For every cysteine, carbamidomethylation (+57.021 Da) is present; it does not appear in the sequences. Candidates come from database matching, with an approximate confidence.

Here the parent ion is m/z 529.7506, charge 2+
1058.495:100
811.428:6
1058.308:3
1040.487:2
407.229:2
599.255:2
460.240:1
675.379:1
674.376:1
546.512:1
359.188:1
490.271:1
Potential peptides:
* SCHK[hydroxyisobutyryl]TPDK, probability 40%
Precursor neutral mass: 1057.487 Da
Identified fragments:
359.19	y3
460.24	y4
599.26	b4
674.38	y5
811.43	y6
1058.50	p

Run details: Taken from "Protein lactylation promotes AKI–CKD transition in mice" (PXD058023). Species sampled: Mus musculus. Sample details: material: kidney. The sample was digested using trypsin. The mass spectrometer was timsTOF Pro. The peak lists were processed by MaxQuant, which moves fragments of known charge to their 1+ m/z.